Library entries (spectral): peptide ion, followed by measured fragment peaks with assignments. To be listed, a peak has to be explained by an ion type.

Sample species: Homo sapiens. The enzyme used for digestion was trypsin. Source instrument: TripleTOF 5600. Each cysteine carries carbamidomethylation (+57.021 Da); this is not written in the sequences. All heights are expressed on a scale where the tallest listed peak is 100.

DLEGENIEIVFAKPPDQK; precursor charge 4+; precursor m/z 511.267
86.095;71[Imm-L/I] 120.079;40[Imm-F] 129.100;32[y1-H2O] 229.114;32[b2] 275.168;24[y2] 358.159;28[b3] 414.194;26[internal GENI] 465.760;53[y8(2+)]
487.240;28[y4] 515.296;54[y9(2+)] 526.223;26[b5-H2O] 566.299;38[y5-H2O] 571.834;42[y10(2+)] 584.313;100[y5] 636.360;56[y11(2+)] 712.391;33[y6]
900.386;16[b8] 1029.559;16[y9]
ID confidence: 0.99

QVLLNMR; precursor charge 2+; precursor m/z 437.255
86.098;50[Imm-L/I] 175.121;13[y1] 200.137;16[a2] 228.137;11[b2] 306.164;12[y2] 420.202;32[y3] 428.253;67[p-H2O(2+)] 516.270;10[y4-NH3]
533.282;45[y4] 646.367;100[y5] 745.436;9[y6]
ID confidence: 0.99